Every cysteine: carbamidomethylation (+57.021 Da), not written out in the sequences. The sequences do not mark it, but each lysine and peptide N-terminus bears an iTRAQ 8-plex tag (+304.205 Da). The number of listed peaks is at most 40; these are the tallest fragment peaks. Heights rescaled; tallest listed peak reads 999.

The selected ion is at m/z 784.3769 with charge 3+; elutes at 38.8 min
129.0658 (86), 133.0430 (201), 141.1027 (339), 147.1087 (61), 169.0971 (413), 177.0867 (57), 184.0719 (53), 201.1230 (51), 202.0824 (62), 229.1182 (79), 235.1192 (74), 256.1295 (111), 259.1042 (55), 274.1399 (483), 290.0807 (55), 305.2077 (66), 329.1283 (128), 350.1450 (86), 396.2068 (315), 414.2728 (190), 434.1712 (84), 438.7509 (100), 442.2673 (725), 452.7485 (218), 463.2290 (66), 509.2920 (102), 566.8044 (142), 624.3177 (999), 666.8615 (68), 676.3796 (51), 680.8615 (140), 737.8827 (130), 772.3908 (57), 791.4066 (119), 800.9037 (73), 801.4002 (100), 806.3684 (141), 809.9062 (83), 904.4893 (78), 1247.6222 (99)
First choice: HPHDIIDDINSGAVECPAS - very high
Error: -3.3 ppm; Intensity explained: 93%; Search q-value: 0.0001; Precursor neutral mass: 2350.109 Da; Order not shown by the fragments: P2-H3, S11-G12, A13-E15, A18-S19
Labelled peaks: 177.0867 y2, 274.1399 y3, 434.1712 y4, 442.2673 b1, 676.3796 b3, 791.4066 b4, 396.2068 b4++, 904.4893 b5, 452.7485 b5++, 509.2920 b6++, 566.8044 b7++, 1247.6222 b8, 624.3177 b8++, 680.8615 b9++, 737.8827 b10++, 809.9062 b12++, 256.1295 y3-H2O, 772.3908 b11-H2O++, 800.9037 b12-H2O++, 801.4002 b12-NH3++, 414.2728 a1, 129.0658 internal-GA, 141.1027 internal-PA-CO, 169.0971 internal-PA, 184.0719 internal-NS-H2O, 201.1230 internal-DI-CO, 202.0824 internal-NS, 229.1182 internal-DI, 235.1192 internal-PH, 259.1042 internal-NSG, 290.0807 internal-EC, 329.1283 internal-CPA, 350.1450 internal-PHD, 463.2290 internal-PHDI, 133.0430 immonium C(cam)

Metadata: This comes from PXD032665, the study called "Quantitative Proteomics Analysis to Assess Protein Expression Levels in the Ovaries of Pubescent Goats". The sample is from Capra hircus. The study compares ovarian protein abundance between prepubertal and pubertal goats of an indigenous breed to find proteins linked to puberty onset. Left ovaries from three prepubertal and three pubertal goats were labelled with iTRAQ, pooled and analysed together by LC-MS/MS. Experimental condition: strain: Anhui white goat; material: ovary; itraq mix: prepubertal and pubertal ovaries. The protease used was trypsin. Acquisition was done on Q Exactive HF.